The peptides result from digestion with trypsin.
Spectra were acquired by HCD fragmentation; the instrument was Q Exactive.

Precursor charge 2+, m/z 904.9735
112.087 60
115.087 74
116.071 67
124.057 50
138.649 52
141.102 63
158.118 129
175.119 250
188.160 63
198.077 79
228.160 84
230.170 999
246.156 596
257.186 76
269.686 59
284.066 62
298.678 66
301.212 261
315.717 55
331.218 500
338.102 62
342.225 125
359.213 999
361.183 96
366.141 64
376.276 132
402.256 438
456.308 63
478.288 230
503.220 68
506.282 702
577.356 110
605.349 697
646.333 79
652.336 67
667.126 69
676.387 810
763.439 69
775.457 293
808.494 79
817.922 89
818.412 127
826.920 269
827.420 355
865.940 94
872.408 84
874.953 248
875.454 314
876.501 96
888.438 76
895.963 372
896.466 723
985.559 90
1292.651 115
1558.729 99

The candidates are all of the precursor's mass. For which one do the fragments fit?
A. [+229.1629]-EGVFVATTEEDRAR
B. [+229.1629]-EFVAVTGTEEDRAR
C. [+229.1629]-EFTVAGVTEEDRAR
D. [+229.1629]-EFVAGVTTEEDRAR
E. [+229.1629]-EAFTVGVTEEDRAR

Choice B, [+229.1629]-EFVAVTGTEEDRAR. Compare the matched b and y ions: 7 for A, 13 for B, 9 for C, 11 for D and 7 for E.

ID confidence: near certain
Interpreted peaks: [(230.170, "intact tag"), (359.213, "b1"), (676.387, "b4"), (896.466, "precursor-NH3 2+"), (506.282, "b2"), (605.349, "b3"), (246.156, "y2"), (331.218, "a1"), (402.256, "y3"), (895.963, "precursor-H2O 2+"), (775.457, "b5"), (175.119, "y1"), (478.288, "a2"), (1292.651, "b10"), (577.356, "a3"), (876.501, "b6"), (817.922, "b13 2+"), (646.333, "y5"), (652.336, "y12 2+"), (112.087, "Imm-R-NH3")]